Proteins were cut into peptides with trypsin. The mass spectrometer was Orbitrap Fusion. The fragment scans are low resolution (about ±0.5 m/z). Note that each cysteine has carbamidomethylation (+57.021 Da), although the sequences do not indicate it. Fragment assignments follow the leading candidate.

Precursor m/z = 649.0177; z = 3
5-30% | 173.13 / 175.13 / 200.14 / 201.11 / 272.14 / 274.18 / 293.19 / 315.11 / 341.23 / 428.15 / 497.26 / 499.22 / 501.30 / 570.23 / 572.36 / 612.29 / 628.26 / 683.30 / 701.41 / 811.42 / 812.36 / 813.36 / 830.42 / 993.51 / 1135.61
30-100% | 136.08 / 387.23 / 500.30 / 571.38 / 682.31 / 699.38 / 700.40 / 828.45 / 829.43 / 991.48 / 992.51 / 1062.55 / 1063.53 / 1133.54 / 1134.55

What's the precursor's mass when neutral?
1944.031 Da, the result of (m/z minus 1.00728) times 3.

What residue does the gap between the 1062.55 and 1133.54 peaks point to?
The spacing comes out at 70.99. That corresponds to alanine (A), residue mass 71.04.

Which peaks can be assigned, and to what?
immonium Y	136.08
a2	173.13
y1	175.13
b2	201.11
y2	274.18
b3	315.11
y3	387.23
b4	428.15
y4	500.30
y4 isotope	501.30
y5	571.38
y5 isotope	572.36
b6	628.26
y6	699.38
y6 isotope	700.40
y7-NH3	811.42
b8	812.36
y7	828.45
y7 isotope	829.43
y8	991.48
y9	1062.55
y10	1133.54

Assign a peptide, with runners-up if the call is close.
AENIEAAIAAYEQALLVR
Confidence: secure
Alternative assignments: n/a

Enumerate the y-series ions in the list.
y1, y2, y3, y4, y5, y6, y7, y8, y9 and y10.

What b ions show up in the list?
b2, b3, b4, b6 and b8.

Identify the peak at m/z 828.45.
Ion: y7. m/z: 828.45. Corresponds to the last 7 residues (EQALLVR), charge 1+.

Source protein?
TPR repeat (Tery_4959, Q10V51), residues 915 to 932 (shared; other genes: 2).